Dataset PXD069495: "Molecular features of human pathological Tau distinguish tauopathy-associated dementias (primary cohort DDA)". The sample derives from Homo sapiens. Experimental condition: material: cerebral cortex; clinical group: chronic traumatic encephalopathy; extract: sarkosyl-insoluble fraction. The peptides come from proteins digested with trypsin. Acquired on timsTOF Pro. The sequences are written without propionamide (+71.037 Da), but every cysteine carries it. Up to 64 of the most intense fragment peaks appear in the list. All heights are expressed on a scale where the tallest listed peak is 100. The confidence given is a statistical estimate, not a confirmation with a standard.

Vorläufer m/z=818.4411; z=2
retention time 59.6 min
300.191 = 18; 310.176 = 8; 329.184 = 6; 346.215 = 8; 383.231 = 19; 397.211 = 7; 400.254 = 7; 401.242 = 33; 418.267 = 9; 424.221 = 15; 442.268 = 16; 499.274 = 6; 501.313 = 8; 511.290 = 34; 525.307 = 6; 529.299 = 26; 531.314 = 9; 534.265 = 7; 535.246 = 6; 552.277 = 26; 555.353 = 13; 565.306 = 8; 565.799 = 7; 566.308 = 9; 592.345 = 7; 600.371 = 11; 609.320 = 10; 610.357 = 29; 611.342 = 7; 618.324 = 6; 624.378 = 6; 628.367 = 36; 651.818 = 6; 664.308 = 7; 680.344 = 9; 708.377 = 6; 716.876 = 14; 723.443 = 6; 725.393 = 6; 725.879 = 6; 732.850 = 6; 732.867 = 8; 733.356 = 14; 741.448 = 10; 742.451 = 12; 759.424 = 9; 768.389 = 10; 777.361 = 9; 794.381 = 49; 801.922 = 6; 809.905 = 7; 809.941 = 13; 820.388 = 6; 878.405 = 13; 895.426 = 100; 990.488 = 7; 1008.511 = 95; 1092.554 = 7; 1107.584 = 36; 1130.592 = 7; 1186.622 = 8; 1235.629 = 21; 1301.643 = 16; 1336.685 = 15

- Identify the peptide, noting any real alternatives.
  SVLTQVLTNQQNYK [99%]

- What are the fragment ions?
  300.191 is b3+ | 310.176 is y2+ | 329.184 is int. TQV | 383.231 is b4-H2O+ | 401.242 is b4+ | 424.221 is y3+ | 442.268 is int. VLTQ | 511.290 is b5-H2O+ | 529.299 is b5+ | 534.265 is y4-H2O+ | 535.246 is y4-NH3+ | 552.277 is y4+ | 600.371 is a6+ | 609.320 is y10-H2O++ | 610.357 is b6-H2O+ | 611.342 is b6-NH3+ | 618.324 is y10++ | 628.367 is b6+ | 680.344 is y5+ | 716.876 is y12-NH3++ | 723.443 is b7-H2O+ | 725.393 is y12++ | 741.448 is b7+ | 777.361 is y6-NH3+ | 794.381 is y6+ | 878.405 is y7-NH3+ | 895.426 is y7+ | 990.488 is y8-H2O+ | 1008.511 is y8+ | 1107.584 is y9+ | 1235.629 is y10+ | 1336.685 is y11+

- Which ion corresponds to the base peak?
  Assignment for m/z 895.426: y7+, i.e. the last 7 residues (TNQQNYK), charge 1+.

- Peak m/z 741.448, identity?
  m/z 741.448 corresponds to b7+, i.e. the first 7 residues (SVLTQVL), charge 1+.

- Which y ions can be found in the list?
  y2, y3, y4, y5, y6, y7, y8, y9, y10, y11 and y12.